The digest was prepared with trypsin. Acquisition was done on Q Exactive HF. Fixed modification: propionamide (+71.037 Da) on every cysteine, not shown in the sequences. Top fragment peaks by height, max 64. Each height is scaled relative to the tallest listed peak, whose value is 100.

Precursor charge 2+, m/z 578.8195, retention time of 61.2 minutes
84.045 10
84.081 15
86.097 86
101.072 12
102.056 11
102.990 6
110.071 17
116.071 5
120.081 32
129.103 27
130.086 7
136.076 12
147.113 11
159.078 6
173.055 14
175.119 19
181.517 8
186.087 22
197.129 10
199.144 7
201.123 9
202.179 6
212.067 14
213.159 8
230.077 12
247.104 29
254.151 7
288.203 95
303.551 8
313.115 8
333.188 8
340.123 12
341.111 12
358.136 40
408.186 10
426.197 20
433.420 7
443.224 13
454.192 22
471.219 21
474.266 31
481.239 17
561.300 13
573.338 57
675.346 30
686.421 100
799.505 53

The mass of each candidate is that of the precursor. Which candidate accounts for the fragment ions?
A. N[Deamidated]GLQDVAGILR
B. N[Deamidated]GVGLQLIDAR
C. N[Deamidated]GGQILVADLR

C = N[Deamidated]GGQILVADLR.

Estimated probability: 98%
Peak labels: imm Q-NH3 at 84.045 | imm L/I at 86.097 | imm Q at 101.072 | b2 at 173.055 | y1 at 175.119 | internal GQ at 186.087 | b3-H2O at 212.067 | internal LV at 213.159 | b3 at 230.077 | y2 at 288.203 | b4-H2O at 340.123 | b4-NH3 at 341.111 | b4 at 358.136 | a5 at 443.224 | b5-NH3 at 454.192 | b5 at 471.219 | y4 at 474.266 | y5 at 573.338 | y6 at 686.421 | y7 at 799.505